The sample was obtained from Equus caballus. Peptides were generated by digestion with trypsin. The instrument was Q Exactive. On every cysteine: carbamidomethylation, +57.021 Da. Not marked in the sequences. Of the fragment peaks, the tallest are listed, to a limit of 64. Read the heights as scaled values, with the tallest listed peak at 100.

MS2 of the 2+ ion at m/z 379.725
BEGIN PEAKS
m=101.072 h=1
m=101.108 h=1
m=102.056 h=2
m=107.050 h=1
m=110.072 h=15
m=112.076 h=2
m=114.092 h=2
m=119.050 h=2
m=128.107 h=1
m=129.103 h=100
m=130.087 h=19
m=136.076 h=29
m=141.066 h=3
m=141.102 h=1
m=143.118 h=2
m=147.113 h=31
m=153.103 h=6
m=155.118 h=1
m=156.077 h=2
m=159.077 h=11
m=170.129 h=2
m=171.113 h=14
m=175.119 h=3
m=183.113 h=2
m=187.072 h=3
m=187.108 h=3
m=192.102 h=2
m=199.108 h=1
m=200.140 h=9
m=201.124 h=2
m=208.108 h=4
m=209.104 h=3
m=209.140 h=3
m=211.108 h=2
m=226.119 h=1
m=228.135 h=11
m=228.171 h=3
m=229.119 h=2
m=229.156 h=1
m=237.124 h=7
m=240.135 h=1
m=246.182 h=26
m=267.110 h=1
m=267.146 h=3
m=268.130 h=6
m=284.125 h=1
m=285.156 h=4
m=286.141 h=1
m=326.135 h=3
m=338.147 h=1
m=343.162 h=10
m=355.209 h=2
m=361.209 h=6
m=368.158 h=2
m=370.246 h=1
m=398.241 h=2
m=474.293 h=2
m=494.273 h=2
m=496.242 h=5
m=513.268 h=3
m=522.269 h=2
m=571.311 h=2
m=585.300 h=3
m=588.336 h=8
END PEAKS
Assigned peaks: -
Candidates: unknown